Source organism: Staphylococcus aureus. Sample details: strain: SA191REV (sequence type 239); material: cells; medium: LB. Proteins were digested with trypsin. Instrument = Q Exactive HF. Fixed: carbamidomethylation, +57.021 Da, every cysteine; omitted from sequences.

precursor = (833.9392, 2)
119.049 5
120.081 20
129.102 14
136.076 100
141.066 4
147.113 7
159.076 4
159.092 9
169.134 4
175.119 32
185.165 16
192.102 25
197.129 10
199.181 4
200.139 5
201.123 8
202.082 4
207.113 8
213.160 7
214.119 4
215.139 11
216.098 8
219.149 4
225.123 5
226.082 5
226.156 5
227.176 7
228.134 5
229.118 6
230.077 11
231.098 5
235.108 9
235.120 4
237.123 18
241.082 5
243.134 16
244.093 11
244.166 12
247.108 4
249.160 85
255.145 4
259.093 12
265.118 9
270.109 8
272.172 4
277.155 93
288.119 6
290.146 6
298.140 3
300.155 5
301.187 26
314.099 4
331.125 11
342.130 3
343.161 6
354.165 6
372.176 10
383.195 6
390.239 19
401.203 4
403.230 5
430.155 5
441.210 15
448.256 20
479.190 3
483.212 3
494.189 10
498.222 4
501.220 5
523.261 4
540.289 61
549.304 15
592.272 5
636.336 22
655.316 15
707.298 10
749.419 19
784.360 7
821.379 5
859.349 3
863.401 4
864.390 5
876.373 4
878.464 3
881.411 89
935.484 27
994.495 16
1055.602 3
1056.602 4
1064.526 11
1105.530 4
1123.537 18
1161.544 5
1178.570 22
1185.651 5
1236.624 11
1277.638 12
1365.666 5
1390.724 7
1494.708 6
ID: YLLVNEGELSTFGPK
Estimated confidence: almost certain, 99%
PTMs: none; Molecular formula: C77H119N17O24; Mass error: +1.5 ppm; Bond coverage: 13 of 14; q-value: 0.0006; Neutral mass: 1665.864 Da; Order not shown by the fragments: Y1-L2
Labelled peaks:
120.081 → immonium F
129.102 → y1-H2O
136.076 → immonium Y
147.113 → y1
185.165 → internal LV-CO
199.181 → internal LL-CO
201.123 → internal LS
213.160 → internal LV
214.119 → internal VN
215.139 → internal EL-CO
216.098 → internal NE-CO
225.123 → internal EL-H2O
226.082 → internal NE-H2O
226.156 → y2-H2O
227.176 → internal LL
243.134 → internal EL
244.093 → internal NE
244.166 → y2
249.160 → a2
277.155 → b2
300.155 → internal GEL
301.187 → y3
343.161 → internal VNE
390.239 → b3
430.155 → internal NEGE
448.256 → y4
549.304 → y5
636.336 → y6
749.419 → y7
878.464 → y8
935.484 → y9
1064.526 → y10
1161.544 → y11-NH3
1178.570 → y11
1277.638 → y12
1390.724 → y13